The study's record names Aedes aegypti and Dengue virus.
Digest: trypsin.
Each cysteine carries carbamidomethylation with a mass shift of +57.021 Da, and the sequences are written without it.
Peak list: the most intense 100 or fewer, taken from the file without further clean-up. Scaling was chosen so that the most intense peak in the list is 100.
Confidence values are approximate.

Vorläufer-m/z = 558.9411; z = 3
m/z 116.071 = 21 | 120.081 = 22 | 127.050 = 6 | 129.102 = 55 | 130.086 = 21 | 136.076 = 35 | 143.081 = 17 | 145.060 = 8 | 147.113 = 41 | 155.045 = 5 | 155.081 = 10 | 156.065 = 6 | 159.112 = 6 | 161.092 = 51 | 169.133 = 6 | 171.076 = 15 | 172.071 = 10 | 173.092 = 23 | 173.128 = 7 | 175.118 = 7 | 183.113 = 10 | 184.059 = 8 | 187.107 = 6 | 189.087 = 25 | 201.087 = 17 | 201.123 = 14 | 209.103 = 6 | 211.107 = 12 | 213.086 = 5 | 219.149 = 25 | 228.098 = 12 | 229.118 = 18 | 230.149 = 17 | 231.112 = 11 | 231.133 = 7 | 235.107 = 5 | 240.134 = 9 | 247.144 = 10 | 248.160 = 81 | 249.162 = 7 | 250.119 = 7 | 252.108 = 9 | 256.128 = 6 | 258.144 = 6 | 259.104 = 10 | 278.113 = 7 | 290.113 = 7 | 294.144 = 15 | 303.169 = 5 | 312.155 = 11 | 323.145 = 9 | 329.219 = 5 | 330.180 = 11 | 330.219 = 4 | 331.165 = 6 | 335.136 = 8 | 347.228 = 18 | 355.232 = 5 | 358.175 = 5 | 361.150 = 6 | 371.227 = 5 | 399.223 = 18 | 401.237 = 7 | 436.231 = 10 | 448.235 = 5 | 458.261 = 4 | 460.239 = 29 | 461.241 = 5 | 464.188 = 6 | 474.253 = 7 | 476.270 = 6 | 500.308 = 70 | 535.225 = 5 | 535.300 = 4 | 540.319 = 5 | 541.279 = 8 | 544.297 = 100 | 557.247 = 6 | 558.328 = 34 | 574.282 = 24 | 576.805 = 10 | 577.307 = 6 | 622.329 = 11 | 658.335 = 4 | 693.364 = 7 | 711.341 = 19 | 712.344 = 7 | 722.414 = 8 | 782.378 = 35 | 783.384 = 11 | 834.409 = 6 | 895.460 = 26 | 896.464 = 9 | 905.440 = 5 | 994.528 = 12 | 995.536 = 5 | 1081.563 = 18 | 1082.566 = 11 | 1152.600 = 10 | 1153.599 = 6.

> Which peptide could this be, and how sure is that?
TSGNYASVIAHNPDTK [99%]

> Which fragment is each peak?
116.071	y2-NH3++
127.050	int SG-H2O
129.102	y1-H2O
130.086	y1-NH3
136.076	Imm-Y
145.060	int SG
147.113	y1
159.112	int SV-CO
161.092	a2
171.076	b2-H2O
172.071	int GN
173.092	y3-H2O++
187.107	int SV
189.087	b2
209.103	int AH
213.086	int PD
228.098	b3-H2O
230.149	y2-H2O
231.133	y2-NH3
235.107	int YA
240.134	int ASV-H2O
248.160	y2
249.162	y2 isotope
250.119	int NY-CO
252.108	int HN
258.144	int ASV
259.104	int SGN
278.113	int NY
323.145	int AHN
335.136	int GNY
371.227	int ASVI
436.231	int IAHN
448.235	y8++
460.239	y4
461.241	y4 isotope
464.188	int HNPD
541.279	y10++
574.282	y5
576.805	y11++
577.307	y11++ isotope
658.335	y12++
711.341	y6
712.344	y6 isotope
782.378	y7
783.384	y7 isotope
895.460	y8
896.464	y8 isotope
994.528	y9
995.536	y9 isotope
1081.563	y10
1082.566	y10 isotope
1152.600	y11
1153.599	y11 isotope

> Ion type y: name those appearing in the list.
y1, y2, y4, y5, y6, y7, y8, y9, y10, y11 and y12.

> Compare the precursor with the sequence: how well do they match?
Calculated m/z 558.9409 implies an error of +0.3 ppm.